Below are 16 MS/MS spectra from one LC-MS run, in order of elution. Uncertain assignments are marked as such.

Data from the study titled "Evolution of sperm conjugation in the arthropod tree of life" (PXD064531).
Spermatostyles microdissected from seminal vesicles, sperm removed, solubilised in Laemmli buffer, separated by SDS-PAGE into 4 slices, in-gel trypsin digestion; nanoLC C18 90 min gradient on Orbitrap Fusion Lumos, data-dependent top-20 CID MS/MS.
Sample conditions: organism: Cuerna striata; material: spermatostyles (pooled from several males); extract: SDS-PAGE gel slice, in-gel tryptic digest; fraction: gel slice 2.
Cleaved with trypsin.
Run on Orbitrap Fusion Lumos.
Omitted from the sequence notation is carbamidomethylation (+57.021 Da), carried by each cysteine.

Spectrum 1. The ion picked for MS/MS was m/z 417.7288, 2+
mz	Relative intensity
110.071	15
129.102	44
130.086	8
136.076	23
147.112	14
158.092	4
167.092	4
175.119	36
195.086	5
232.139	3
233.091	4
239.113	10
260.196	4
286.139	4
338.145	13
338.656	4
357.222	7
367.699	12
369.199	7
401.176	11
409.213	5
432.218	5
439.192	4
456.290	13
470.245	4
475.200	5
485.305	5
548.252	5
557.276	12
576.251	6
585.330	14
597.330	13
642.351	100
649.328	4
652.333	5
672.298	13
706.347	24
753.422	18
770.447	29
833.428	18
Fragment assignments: 175.119 y1; 649.328 y5; 706.347 y6; 158.092 y1-NH3; 357.222 y3-CH4SO; 456.290 y4-CH4SO; 409.213 p-NH3^2
Proposed peptides:
1. KGEVVM[Oxidation]R (confidence 90%)
Mods: oxidation on M6 | Calculated mass: 833.4429 Da | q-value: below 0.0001

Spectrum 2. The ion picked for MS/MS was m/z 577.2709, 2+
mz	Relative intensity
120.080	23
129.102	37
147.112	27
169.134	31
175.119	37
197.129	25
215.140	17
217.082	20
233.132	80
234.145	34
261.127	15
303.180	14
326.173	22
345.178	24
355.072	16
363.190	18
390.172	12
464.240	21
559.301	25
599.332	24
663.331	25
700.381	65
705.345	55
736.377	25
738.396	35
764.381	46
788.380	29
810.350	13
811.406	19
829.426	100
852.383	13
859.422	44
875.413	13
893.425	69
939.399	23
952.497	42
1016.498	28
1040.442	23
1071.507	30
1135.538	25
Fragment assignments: 175.119 y1; 663.331 y6; 764.381 y7; 893.425 y8; 261.127 b2; 390.172 b3; 599.332 y6-CH4SO; 700.381 y7-CH4SO; 829.426 y8-CH4SO; 875.413 y8-H2O; 197.129 b2-CH4SO; 326.173 b3-CH4SO; 233.132 a2
Proposed peptides:
1. M[Oxidation]IETGM[Oxidation]NVAR (confidence 90%)
Mods: oxidation on M1 and oxidation on M6 | Calculated mass: 1152.5267 Da | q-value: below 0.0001

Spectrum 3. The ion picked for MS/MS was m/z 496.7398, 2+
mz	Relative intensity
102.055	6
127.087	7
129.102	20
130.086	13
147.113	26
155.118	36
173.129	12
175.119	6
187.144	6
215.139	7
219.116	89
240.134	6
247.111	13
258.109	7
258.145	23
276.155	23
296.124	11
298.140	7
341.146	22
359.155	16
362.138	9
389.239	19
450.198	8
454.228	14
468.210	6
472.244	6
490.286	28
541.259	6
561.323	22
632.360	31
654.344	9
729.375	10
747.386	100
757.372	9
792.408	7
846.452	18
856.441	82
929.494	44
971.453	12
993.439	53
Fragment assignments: 147.113 y1; 389.239 y3; 129.102 y1-H2O; 130.086 y1-NH3; 102.055 immonium E
Proposed peptides:
1. M[Oxidation]DQVNELK (confidence 70%)
2. M[Oxidation]DQVNLEK (confidence 20%)

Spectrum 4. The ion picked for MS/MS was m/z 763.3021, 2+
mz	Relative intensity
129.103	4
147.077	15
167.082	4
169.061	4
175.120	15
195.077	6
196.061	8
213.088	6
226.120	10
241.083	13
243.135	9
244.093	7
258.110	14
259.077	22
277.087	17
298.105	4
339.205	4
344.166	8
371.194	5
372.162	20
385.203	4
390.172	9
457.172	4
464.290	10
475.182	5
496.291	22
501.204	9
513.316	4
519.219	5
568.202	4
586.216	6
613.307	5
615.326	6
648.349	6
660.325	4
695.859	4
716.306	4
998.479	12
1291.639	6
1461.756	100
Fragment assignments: 147.077 y2; 277.087 b2; 390.172 b3; 519.219 b4; 258.110 y3-H2O; 213.088 b2-CH4SO; 259.077 b2-H2O; 372.162 b3-H2O; 501.204 b4-H2O; 716.306 b6-H2O; 371.194 internal-LEQ
Proposed peptides:
1. EM[Oxidation]LEQSGSNEEEGA (confidence 90%)
Mods: oxidation on M2 | Calculated mass: 1524.5886 Da | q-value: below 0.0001

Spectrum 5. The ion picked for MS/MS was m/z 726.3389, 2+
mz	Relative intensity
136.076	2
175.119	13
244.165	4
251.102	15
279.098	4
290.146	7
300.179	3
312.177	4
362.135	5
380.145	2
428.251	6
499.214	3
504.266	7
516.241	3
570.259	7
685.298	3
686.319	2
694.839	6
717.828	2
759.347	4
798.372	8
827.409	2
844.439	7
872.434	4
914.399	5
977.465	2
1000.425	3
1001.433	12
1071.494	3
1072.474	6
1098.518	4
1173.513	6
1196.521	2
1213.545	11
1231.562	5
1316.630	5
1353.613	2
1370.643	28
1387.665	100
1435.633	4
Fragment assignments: 175.119 y1; 290.146 y2; 516.241 y4; 977.465 y8; 499.214 y4-NH3; 1231.562 y11-CH4SO; 872.434 b8-CH4SO; 300.179 a3; 717.828 p-NH3^2
Proposed peptides:
1. RGNM[Oxidation]FSNLPEDR (confidence 90%)
Mods: oxidation on M4 | Calculated mass: 1450.6623 Da | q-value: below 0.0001

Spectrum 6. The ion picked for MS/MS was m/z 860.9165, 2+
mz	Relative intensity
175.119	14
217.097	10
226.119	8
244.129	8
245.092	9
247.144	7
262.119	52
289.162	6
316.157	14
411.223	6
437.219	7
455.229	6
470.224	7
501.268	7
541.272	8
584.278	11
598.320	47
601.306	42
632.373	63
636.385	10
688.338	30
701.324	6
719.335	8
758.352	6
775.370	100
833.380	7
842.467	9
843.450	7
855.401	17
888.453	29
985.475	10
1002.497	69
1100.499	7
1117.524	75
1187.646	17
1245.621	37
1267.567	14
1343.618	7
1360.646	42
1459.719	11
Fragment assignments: 175.119 y1; 289.162 y3; 601.306 y6; 688.338 y7; 775.370 y8; 888.453 y9; 1002.497 y10; 1117.524 y11; 1245.621 y12; 1360.646 y13; 1459.719 y14; 262.119 b2; 719.335 b6; 833.380 b7; 584.278 y6-NH3; 985.475 y10-NH3; 1100.499 y11-NH3; 1343.618 y13-NH3; 245.092 b2-NH3; 701.324 b6-H2O; 244.129 internal-DK
Proposed peptides:
1. FNVDKDNISSPSQGGR (confidence 99%)
Mods: none | Calculated mass: 1719.8176 Da | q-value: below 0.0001

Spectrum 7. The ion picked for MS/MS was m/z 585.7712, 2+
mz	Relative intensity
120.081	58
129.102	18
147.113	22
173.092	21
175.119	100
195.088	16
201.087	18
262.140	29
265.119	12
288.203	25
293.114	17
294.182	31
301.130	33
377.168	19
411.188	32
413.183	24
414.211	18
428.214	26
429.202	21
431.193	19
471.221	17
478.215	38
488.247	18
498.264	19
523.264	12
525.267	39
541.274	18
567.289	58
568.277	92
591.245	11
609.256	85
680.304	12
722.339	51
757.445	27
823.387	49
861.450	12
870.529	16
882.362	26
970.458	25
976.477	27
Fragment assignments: 147.113 y1; 262.140 y2; 377.168 y3; 478.215 y4; 609.256 y5; 722.339 y6; 823.387 y7; 970.458 y8; 201.087 b2; 129.102 y1-H2O; 591.245 y5-H2O; 431.193 b4-H2O; 173.092 a2; 120.081 immonium F
Proposed peptides:
1. EAFTLMTDDK (confidence 99%)
Mods: none | Calculated mass: 1169.5274 Da | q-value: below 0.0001

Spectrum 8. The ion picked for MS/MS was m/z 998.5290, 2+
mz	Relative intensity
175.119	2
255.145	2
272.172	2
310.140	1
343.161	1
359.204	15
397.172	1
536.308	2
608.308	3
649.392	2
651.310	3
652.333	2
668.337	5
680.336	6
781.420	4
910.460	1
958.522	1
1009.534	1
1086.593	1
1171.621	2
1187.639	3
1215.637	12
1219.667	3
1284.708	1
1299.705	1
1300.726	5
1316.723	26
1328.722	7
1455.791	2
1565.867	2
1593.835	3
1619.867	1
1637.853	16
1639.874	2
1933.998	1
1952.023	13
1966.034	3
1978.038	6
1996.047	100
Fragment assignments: 175.119 y1; 1086.593 y10; 1215.637 y11; 781.420 b7; 910.460 b8; 1009.534 b9; 1996.047 p
Proposed peptides:
1. YSGKFVVEVDTPGSKLNR (confidence 60%)

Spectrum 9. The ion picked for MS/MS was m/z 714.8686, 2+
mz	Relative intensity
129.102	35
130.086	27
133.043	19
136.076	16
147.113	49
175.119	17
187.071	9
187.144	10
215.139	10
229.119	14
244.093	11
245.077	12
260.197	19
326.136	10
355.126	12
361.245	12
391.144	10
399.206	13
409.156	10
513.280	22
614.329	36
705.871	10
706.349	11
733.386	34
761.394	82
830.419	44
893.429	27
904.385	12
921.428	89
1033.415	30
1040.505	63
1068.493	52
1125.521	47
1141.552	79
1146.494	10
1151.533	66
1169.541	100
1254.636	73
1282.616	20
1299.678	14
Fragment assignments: 147.113 y1; 260.197 y2; 361.245 y3; 513.280 b4; 614.329 b5; 761.394 b6; 921.428 b7; 1068.493 b8; 1169.541 b9; 1282.616 b10; 129.102 y1-H2O; 130.086 y1-NH3; 399.206 y6-H2O^2; 1141.552 y9-NH3; 1151.533 b9-H2O; 893.429 a7; 1040.505 a8; 1254.636 a10; 705.871 p-H2O^2; 187.144 internal-TI-CO; 215.139 internal-TI; 391.144 internal-TFC-H2O; 409.156 internal-TFC; 133.043 immonium C(cam)
Proposed peptides:
1. NRLETFCFTIK (confidence 98%)
Mods: only the fixed ones | Calculated mass: 1427.7231 Da | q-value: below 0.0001

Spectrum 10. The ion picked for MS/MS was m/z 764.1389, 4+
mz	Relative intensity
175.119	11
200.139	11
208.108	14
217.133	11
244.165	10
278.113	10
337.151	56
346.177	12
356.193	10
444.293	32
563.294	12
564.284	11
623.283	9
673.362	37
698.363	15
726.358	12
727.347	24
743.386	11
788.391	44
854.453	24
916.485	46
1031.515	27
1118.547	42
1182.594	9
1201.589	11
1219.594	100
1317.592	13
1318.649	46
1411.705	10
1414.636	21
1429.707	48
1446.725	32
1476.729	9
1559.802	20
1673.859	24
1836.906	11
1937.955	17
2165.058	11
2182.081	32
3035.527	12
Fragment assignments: 175.119 y1; 444.293 y4; 1318.649 y12; 1446.725 y13; 1559.802 y14; 1673.859 y15; 1836.906 y16; 1937.955 y17; 2182.081 y19; 2165.058 b18; 1429.707 y13-NH3; 208.108 b2-H2O; 337.151 b3-NH3; 563.294 b5-H2O; 564.284 b5-NH3; 726.358 b6-H2O; 727.347 b6-NH3; 854.453 b7-H2O; 1476.729 b12-H2O; 278.113 internal-NY; 346.177 internal-PFT; 356.193 internal-QLN; 623.283 internal-PFTYN
Proposed peptides:
1. QPQLNYKPFTYNIQLNSDKDSDAVVR (confidence 90%)
Mods: none | Calculated mass: 3052.5254 Da | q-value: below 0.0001

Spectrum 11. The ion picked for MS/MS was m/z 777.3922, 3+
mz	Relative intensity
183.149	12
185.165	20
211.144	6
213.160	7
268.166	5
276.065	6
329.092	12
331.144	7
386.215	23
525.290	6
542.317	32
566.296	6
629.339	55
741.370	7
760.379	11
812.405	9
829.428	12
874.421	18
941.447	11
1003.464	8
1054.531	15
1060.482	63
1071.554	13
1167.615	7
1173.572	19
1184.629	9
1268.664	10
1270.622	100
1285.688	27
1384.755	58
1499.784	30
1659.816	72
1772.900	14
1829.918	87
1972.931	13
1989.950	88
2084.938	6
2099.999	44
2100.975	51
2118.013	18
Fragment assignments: 386.215 y4; 542.317 y5; 829.428 y8; 1071.554 y10; 1184.629 y11; 1285.688 y12; 1384.755 y13; 1499.784 y14; 1659.816 y15; 1772.900 y16; 1829.918 y17; 1989.950 y18; 2118.013 y19; 213.160 b2; 525.290 y5-NH3; 741.370 y7-NH3; 812.405 y8-NH3; 941.447 y9-NH3; 1054.531 y10-NH3; 1167.615 y11-NH3; 1268.664 y12-NH3; 1972.931 y18-NH3; 2099.999 y19-H2O; 2100.975 y19-NH3; 185.165 a2; 276.065 internal-CD; 331.144 internal-CGL
Proposed peptides:
1. LVQCGLCDVTILEATDRPGGR (confidence 99%)
Mods: only the fixed ones | Calculated mass: 2329.1519 Da | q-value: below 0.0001

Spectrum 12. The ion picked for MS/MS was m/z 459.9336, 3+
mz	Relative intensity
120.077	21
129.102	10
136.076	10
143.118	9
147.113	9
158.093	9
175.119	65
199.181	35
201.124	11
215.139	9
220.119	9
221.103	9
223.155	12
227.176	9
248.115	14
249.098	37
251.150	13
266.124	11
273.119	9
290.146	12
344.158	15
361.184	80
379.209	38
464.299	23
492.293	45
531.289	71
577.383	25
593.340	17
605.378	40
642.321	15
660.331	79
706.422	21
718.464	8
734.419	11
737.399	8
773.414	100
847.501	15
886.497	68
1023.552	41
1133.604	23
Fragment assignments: 175.119 y1; 290.146 y2; 361.184 y3; 531.289 y5; 660.331 y6; 773.414 y7; 886.497 y8; 1023.552 y9; 227.176 b2; 492.293 b4; 605.378 b5; 718.464 b6; 847.501 b7; 158.093 y1-NH3; 273.119 y2-NH3; 344.158 y3-NH3; 642.321 y6-H2O; 1133.604 y10-H2O; 593.340 b11-H2O^2; 199.181 a2; 464.299 a4; 577.383 a5; 223.155 internal-HI-CO; 251.150 internal-HI; 266.124 internal-QH; 379.209 internal-LQH
Proposed peptides:
1. LLQHILEAVADR (confidence 99%)
Mods: none | Calculated mass: 1376.7776 Da | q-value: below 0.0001

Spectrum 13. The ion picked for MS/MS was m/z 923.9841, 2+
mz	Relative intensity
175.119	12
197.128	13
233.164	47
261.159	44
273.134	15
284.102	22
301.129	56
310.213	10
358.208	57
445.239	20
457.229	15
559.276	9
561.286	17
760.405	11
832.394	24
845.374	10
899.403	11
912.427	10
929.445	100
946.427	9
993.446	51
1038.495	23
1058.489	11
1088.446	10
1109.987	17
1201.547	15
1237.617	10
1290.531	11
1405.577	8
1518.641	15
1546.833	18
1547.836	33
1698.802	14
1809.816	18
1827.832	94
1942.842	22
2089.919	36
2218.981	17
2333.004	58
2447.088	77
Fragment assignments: 561.286 y5; 1237.617 y11; 1546.833 y14; 301.129 b2; 273.134 a2
Proposed peptides:
1. YHPVIVTTLFDGEEVK (confidence 60%)

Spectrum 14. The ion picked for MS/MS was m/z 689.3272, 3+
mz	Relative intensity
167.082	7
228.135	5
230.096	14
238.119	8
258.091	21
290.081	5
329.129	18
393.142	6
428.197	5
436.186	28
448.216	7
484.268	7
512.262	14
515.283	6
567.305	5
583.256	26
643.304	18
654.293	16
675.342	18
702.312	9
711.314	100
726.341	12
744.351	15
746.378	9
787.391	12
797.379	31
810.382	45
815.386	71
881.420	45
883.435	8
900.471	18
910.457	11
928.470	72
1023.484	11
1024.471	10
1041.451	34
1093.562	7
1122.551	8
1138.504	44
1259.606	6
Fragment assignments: 436.186 y3; 583.256 y4; 654.293 y5; 711.314 y6; 810.382 y7; 881.420 y8; 1041.451 y9; 1138.504 y10; 228.135 b2; 512.262 b4; 643.304 b5; 744.351 b6; 815.386 b7; 928.470 b8; 726.341 b6-H2O; 797.379 b7-H2O; 910.457 b8-H2O; 484.268 a4; 787.391 a7; 900.471 a8; 230.096 internal-PC-CO; 258.091 internal-PC; 290.081 internal-CE; 329.129 internal-PCA; 428.197 internal-PCAV
Proposed peptides:
1. LNFHMTALPCAVGAFCEK (confidence 99%)
Mods: only the fixed ones | Calculated mass: 2064.9584 Da | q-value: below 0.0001
Further peaks fit a co-eluting peptide: NDYIWDHVNYAGAVTGDR, 3+, precursor 689.32. Ions: 393.142 b3; 448.216 y4; 675.342 y7; 746.378 y8; 1023.484 y10; 1122.551 y11

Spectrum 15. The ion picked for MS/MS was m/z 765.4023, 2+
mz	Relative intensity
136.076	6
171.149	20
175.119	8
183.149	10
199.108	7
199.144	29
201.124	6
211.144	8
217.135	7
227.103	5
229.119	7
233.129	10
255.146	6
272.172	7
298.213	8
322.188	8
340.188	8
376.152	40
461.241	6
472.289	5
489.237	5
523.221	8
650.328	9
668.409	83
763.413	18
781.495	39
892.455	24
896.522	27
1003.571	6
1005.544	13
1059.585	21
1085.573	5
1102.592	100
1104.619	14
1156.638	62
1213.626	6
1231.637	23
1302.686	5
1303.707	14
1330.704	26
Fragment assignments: 175.119 y1; 272.172 y2; 472.289 y4; 668.409 y6; 781.495 y7; 896.522 y8; 1059.585 y9; 1156.638 y10; 1303.707 y11; 227.103 b2; 255.146 y2-NH3; 199.108 a2; 183.149 internal-IP-CO; 201.124 internal-SL; 211.144 internal-IP; 229.119 internal-DI; 376.152 internal-PYD; 489.237 internal-PYDI; 523.221 internal-FPYD; 136.076 immonium Y
Proposed peptides:
1. EPFPYDIPVSLPR (confidence 99%)
Mods: none | Calculated mass: 1528.7926 Da | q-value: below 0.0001
Further peaks fit a co-eluting peptide: VVVEPLELAQEFR, 2+, precursor 764.92. Ions: 199.144 b2; 298.213 b3; 322.188 y2; 650.328 y5; 763.413 y6; 892.455 y7; 1005.544 y8; 1102.592 y9; 1231.637 y10; 1330.704 y11

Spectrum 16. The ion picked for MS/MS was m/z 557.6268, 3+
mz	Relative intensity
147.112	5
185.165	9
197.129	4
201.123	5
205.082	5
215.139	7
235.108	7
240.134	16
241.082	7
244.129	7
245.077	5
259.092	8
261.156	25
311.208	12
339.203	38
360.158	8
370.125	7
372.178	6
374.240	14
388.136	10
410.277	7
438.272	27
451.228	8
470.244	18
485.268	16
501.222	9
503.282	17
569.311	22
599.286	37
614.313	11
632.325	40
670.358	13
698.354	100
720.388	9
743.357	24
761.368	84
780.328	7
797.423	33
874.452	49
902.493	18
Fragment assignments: 147.112 y1; 261.156 y2; 374.240 y3; 503.282 y4; 632.325 y5; 761.368 y6; 874.452 y7; 197.129 b2; 339.203 b4; 438.272 b5; 569.311 b6; 698.354 b7; 797.423 b8; 244.129 y2-NH3; 485.268 y4-H2O; 614.313 y5-H2O; 743.357 y6-H2O; 311.208 a4; 410.277 a5; 670.358 a7; 240.134 internal-PAA; 241.082 internal-EE-H2O; 259.092 internal-EE; 360.158 internal-VME; 370.125 internal-EEE-H2O; 372.178 internal-LEE; 388.136 internal-EEE; 470.244 internal-PAAVM; 501.222 internal-LEEE; 599.286 internal-PAAVME
Proposed peptides:
1. VPAAVMEVLEEELNK (confidence 99%)
Mods: none | Calculated mass: 1669.8597 Da | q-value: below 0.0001